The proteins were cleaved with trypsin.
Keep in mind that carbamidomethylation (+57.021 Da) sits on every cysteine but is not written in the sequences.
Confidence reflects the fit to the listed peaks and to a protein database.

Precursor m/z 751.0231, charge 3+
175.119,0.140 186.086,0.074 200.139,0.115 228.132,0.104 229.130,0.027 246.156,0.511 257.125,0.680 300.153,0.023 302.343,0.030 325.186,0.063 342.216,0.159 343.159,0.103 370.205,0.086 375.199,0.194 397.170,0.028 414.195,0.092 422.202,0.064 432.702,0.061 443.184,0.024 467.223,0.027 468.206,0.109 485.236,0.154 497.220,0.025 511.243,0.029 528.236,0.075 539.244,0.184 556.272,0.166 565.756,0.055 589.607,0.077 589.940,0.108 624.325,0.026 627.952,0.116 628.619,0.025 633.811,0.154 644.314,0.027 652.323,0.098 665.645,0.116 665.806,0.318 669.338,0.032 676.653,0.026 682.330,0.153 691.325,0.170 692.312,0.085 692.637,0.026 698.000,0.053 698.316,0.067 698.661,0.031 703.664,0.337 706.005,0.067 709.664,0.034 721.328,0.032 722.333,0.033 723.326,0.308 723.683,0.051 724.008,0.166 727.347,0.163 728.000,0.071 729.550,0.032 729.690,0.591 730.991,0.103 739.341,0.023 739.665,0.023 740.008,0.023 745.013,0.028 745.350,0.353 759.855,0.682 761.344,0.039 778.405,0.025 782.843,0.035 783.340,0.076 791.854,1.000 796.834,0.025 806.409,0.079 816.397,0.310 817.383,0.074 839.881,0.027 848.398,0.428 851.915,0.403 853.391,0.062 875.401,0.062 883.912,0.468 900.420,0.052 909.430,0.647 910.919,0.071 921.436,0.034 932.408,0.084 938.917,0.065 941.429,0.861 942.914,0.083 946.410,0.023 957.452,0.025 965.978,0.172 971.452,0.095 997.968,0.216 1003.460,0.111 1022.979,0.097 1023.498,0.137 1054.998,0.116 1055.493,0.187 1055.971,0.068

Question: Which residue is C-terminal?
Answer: Arginine, R.

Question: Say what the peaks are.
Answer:
175.119: y1
246.156: y2
375.199: y3
432.702: y7(2+)
497.220: y8(2+)
565.756: y9(2+)
665.806: y11(2+)
723.326: y12(2+)
791.854: y13(2+)
848.398: y14(2+)
883.912: y15(2+)
941.429: y16(2+)
997.968: y17(2+)
665.645: y17(3+)
1054.998: y18(2+)
703.664: y18(3+)
727.347: y19(3+)
257.125: b3
370.205: b4
485.236: b5
556.272: b6
806.409: b8
921.436: b9
938.917: b17(2+)
1003.460: b18(2+)
633.811: y11-CH4SO(2+)
691.325: y12-CH4SO(2+)
759.855: y13-CH4SO(2+)
782.843: y13-H2O(2+)
783.340: y13-NH3(2+)
816.397: y14-CH4SO(2+)
839.881: y14-NH3(2+)
851.915: y15-CH4SO(2+)
875.401: y15-NH3(2+)
909.430: y16-CH4SO(2+)
932.408: y16-H2O(2+)
965.978: y17-CH4SO(2+)
467.223: b5-H2O
468.206: b5-NH3
539.244: b6-NH3
652.323: b7-NH3
229.130: a3
342.216: a4
729.690: prec-CH4SO(3+)
745.013: prec-H2O(3+)
745.350: prec-NH3(3+)
186.086: internal-AN
200.139: internal-NL-CO
228.132: internal-NL
300.153: internal-LDA
343.159: internal-NLD
414.195: internal-ANLD
1055.493: y18(2+)+i

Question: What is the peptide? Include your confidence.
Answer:
1. AANLDAIHDTVHEM[+15.9949]ARDEAR (confidence 99%)